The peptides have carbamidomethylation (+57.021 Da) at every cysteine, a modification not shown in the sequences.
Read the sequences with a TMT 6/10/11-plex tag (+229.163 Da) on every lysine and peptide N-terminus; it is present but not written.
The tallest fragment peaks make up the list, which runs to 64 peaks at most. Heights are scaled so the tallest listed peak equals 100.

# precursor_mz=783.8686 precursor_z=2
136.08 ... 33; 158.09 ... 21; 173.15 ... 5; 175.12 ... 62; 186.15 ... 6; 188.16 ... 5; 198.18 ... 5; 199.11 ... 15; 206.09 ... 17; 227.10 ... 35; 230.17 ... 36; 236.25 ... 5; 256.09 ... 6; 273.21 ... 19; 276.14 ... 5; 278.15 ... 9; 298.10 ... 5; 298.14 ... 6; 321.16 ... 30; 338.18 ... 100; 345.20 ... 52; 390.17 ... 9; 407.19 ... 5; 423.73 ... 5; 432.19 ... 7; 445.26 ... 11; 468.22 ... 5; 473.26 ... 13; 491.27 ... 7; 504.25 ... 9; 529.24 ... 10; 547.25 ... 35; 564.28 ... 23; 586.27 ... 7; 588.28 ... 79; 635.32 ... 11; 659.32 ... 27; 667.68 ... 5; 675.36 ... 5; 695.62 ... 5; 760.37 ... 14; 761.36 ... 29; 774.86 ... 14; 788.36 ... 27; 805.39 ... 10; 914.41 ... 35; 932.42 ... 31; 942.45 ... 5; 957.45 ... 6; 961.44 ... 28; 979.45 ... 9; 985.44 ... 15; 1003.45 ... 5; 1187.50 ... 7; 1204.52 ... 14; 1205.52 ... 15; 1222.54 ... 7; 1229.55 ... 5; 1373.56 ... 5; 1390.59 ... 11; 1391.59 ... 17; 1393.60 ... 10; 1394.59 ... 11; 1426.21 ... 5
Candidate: no reliable match

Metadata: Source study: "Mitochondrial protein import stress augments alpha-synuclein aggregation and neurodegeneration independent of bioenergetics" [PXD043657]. Derived from Mus musculus. Recorded for this sample: material: spinal cord, Triton X-100 insoluble fraction; extract: 0.5% Triton X-100 insoluble fraction. Digestion protease: trypsin. Mass spectrometer used: Orbitrap Fusion Lumos.